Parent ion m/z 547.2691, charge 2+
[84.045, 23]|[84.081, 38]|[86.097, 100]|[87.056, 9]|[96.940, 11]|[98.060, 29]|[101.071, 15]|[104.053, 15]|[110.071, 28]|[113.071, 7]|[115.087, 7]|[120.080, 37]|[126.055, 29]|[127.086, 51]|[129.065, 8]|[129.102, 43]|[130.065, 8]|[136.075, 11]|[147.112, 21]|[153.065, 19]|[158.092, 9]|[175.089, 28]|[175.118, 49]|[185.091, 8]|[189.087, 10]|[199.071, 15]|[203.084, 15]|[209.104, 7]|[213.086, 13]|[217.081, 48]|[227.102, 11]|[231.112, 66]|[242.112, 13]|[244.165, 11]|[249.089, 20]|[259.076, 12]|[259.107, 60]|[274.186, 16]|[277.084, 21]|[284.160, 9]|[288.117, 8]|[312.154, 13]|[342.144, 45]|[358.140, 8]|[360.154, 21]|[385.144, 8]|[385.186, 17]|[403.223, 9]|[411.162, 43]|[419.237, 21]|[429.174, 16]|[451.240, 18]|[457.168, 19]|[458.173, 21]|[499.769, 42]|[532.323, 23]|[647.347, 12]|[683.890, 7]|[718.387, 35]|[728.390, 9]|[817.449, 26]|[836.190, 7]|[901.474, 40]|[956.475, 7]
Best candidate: M[Oxidation]EVADILMR, 99%
Mods: oxidation on M1
Molecular formula: C45H80N12O15S2
Calculated mass: 1092.5308 Da
Mass error: -6.5 ppm
Explained intensity: 29%
Cleavages seen: 6 of 8
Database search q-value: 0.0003
From protein: Ribosome-binding factor A (rbfA, A0A0K2GIT8)
Residues: 32-40
Species: Nitrospira moscoviensis
Observed mass: 1092.524 Da
Labelled peaks:
86.097 Imm-L/I
175.118 y1
718.387 y6
817.449 y7
84.045 Imm-E-H2O
532.323 y4
277.084 b2
419.237 y3
249.089 a2
429.174 b4-H2O
104.053 Imm-M
312.154 b3-CH4SO
213.086 b2-CH4SO
259.076 b2-H2O
647.347 y5
158.092 y1-NH3
358.140 b3-H2O

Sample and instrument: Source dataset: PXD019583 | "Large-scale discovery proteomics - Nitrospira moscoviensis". The biological material was derived from Nitrospira moscoviensis. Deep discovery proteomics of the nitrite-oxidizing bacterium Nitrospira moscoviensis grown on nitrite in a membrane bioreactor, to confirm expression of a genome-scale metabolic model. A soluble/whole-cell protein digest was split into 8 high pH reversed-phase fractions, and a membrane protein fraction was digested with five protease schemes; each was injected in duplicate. The sample: run type: fraction series; strain: M-1; genome: NZ_CP011801.1; material: cells; medium: NOB mineral salts medium with nitrite; setting: membrane bioreactor, steady state; extract: soluble protein fraction, high pH reversed-phase fractionated; fraction: high pH fraction 5. enzyme=trypsin. The peptides were measured on Q Exactive.